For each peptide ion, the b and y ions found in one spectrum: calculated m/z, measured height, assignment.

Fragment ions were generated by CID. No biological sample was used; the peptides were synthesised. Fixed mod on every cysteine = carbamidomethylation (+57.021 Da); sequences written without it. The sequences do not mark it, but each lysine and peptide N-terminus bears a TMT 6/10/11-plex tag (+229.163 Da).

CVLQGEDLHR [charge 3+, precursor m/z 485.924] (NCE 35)
* 156.593 -> 0.01 <y2 2+>
* 175.119 -> 0.11 <y1>
* 213.135 -> 0.06 <y3 2+>
* 270.648 -> 0.07 <y4 2+>
* 312.178 -> 0.16 <y2>
* 335.169 -> 0.08 <y5 2+>
* 363.680 -> 0.30 <y6 2+>
* 390.201 -> 0.40 <b1>
* 425.262 -> 0.17 <y3>
* 427.709 -> 0.09 <y7 2+>
* 489.269 -> 0.56 <b2>
* 540.289 -> 0.39 <y4>
* 602.353 -> 0.94 <b3>
* 641.327 -> 0.26 <b9 2+>
* 669.331 -> 0.17 <y5>
* 726.353 -> 1.00 <y6>
* 730.412 -> 0.23 <b4>
* 787.433 -> 0.08 <b5>
* 854.411 -> 0.21 <y7>
* 916.476 -> 0.03 <b6>
* 1031.503 -> 0.06 <b7>
* 1144.587 -> 0.03 <b8>

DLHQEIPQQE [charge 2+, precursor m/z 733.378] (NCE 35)
* 276.119 -> 0.05 <y2>
* 345.197 -> 0.02 <b1>
* 483.266 -> 0.04 <b6 2+>
* 501.230 -> 0.53 <y4>
* 595.340 -> 0.07 <b3>
* 614.314 -> 0.04 <y5>
* 659.851 -> 0.18 <b9 2+>
* 723.399 -> 0.03 <b4>
* 852.441 -> 0.10 <b5>
* 871.416 -> 0.01 <y7>
* 965.525 -> 1.00 <b6>
* 1121.559 -> 0.01 <y9>
* 1190.637 -> 0.03 <b8>

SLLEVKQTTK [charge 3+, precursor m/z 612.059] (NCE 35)
* 317.202 -> 0.17 <b1>
* 376.276 -> 0.19 <y1>
* 430.286 -> 0.25 <b2>
* 477.323 -> 0.22 <y2>
* 532.347 -> 0.34 <y5 2+>
* 543.370 -> 0.25 <b3>
* 564.873 -> 0.60 <b6 2+>
* 578.371 -> 0.29 <y3>
* 581.882 -> 1.00 <y6 2+>
* 628.903 -> 0.29 <b7 2+>
* 646.403 -> 0.34 <y7 2+>
* 672.413 -> 0.53 <b4>
* 679.426 -> 0.25 <b8 2+>
* 702.945 -> 0.49 <y8 2+>
* 706.430 -> 0.30 <y4>
* 729.950 -> 0.09 <b9 2+>
* 759.487 -> 0.45 <y9 2+>
* 771.481 -> 0.18 <b5>
* 1063.688 -> 0.05 <y5>
* 1128.739 -> 0.02 <b6>
* 1162.756 -> 0.01 <y6>
* 1256.798 -> 0.01 <b7>
* 1291.799 -> 0.02 <y7>